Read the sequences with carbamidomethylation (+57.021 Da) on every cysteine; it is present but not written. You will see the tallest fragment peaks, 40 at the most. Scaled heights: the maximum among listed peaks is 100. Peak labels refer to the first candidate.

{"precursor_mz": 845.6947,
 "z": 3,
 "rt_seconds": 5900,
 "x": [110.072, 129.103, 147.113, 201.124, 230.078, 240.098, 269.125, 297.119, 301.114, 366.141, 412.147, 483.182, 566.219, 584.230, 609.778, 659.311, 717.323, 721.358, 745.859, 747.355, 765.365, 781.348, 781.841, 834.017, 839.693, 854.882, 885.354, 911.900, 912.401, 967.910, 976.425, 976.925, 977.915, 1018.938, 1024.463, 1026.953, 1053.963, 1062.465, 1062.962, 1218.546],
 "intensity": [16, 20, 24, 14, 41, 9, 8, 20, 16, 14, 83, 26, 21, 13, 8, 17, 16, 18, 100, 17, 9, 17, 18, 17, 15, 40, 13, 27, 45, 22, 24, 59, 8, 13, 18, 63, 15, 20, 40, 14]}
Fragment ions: 147.113 (y1 +K), 721.358 (y6), 1024.463 (y9 +STD), 1218.546 (y11 +GH), 609.778 (y11++), 659.311 (y12++ +V), 781.348 (y14++ +ED), 854.882 (y15++ +F), 911.900 (y16++ +N), 976.425 (y17++ +E), 1026.953 (y18++ +T), 1062.465 (y19++ +A), 240.098 (b3 +(-17.03)-QAG), 297.119 (b4 +G), 412.147 (b5 +D), 483.182 (b6 +A), 584.230 (b7 +T), 129.103 (y1-H2O), 967.910 (y17-NH3++), 1053.963 (y19-NH3++), 566.219 (b7-H2O), 269.125 (a4), 839.693 (p-H2O+++), 230.078 (int GGD), 301.114 (int AGGD), 110.072 (immonium H), 912.401 (y16++ iso1), 1062.962 (y19++ iso1)
Proposed peptides:
#1 (-17.03)-QAGGDATENFEDVGHSTDAREMSK | 0.99
Mods: cyclisation to pyroglutamate on the N-terminus
Chemical formula: C102H155N31O43S
Calculated monoisotopic mass: 2534.0616 Da
Precursor mass error: +0.3 ppm
Cleavages seen: 13 of 23
From protein: Cytochrome b5 (CYB5A, P00167)
Residues: 54-77
Neutral mass: 2534.062 Da

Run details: Sample origin: Homo sapiens. Recorded for this sample: method: Q Exactive, LC-MS/MS. Fragmentation: HCD.